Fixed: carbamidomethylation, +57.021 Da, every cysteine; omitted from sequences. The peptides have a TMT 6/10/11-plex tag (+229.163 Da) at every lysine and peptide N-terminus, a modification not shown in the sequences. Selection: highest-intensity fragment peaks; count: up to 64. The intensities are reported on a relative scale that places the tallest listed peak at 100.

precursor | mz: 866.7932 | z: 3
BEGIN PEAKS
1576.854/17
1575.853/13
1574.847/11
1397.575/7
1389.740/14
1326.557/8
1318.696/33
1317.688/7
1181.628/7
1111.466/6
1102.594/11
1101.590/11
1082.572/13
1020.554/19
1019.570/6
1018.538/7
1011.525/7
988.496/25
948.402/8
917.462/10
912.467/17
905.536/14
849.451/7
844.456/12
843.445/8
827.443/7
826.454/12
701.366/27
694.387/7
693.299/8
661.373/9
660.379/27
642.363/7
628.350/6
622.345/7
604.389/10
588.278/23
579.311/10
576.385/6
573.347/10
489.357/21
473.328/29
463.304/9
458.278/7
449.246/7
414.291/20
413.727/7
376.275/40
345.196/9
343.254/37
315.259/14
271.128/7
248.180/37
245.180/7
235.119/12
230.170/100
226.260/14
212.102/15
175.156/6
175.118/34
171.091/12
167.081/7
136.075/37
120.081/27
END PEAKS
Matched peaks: 376.275: y_1 +K; 489.357: y_2 +L; 245.180: y_2 2+; 604.389: y_3 +D; 905.536: y_6 +GMI; 1020.554: y_7 +N[+0.9840]; 579.311: y_8 2+ +H; 588.278: b_3 +NED; 701.366: b_4 +I; 912.467: b_6 +PN; 1011.525: b_7 +V; 1082.572: b_8 +A; 1181.628: b_9 +V; 136.075: imm Y; 230.170: intact tag
First choice: NEDIPNVAVYPHN[+0.9840]GMIDLK 98%
PTMs: deamidation on N13 | Formula: C110[13C]8H186N26[15N]2O35S | Error: +0.5 ppm | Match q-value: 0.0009 | Organism: Homo sapiens | Residues the ladder does not order: N1-D3, P5-N6, Y10-P11, G14-I16

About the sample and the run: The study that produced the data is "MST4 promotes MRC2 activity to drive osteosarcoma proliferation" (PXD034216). In terms of species, the sample is from Homo sapiens. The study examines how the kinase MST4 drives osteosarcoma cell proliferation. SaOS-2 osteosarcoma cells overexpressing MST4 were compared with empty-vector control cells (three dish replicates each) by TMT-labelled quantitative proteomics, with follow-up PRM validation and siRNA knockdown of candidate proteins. The digest was prepared with trypsin. The instrument in this experiment was Orbitrap Fusion; ions were fragmented by HCD.